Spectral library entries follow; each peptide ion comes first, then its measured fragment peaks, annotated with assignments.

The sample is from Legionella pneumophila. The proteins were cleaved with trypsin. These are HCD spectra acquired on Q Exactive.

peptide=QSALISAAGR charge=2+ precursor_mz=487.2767
101.071 7% (a1)
129.102 9%
147.113 5%
170.092 5%
171.149 100%
175.119 6% (y1)
188.103 6% (a2)
198.087 16% (b2-H2O)
199.144 66%
204.134 5%
212.103 9% (int. SAA-H2O)
213.418 7%
213.426 7%
213.431 5%
216.098 11% (b2)
229.118 10%
230.114 5% (int. SAA)
233.128 5%
269.124 10% (b3-H2O)
287.135 10% (b3)
302.366 9%
303.177 7% (y3)
340.198 6%
341.182 7%
355.198 19%
358.208 65%
374.215 10% (y4)
382.208 8% (b4-H2O)
383.192 16% (b4-NH3)
461.247 79% (y5)
478.270 22% (parent-H2O²⁺)
521.271 5%
574.331 53% (y6)
618.325 12%
675.347 38%
687.416 19% (y7)
758.453 31% (y8)
774.415 56%
845.485 10% (y9)
873.483 5%
P(correct): 0.99

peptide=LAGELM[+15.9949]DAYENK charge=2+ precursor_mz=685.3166
101.071 10% (int. AG-CO)
129.066 10% (int. AG)
129.102 39% (y1-H2O)
147.113 18% (y1)
157.134 100% (a2)
166.053 49%
185.129 77% (b2)
187.071 26% (int. GE)
189.087 13%
226.118 14%
235.075 11%
242.150 29% (b3)
244.129 13% (y2-NH3)
253.085 82%
258.109 23% (int. AGE)
261.156 44% (y2)
300.155 16% (int. GEL)
302.360 17%
343.198 15% (a4)
352.198 10%
363.133 14%
365.193 19%
371.193 31% (b4)
372.187 20% (y3-H2O)
390.198 22% (y3)
478.278 16%
553.262 34% (y4)
561.315 12%
579.325 34%
624.299 25% (y5)
739.327 41% (y6)
822.364 21% (y7-CH4SO)
886.362 43% (y7)
918.504 11%
935.448 18% (y8-CH4SO)
989.542 14%
999.447 31% (y8)
1121.512 23% (y10-CH4SO)
1185.510 34% (y10)
1256.547 13% (y11)
P(correct): 0.90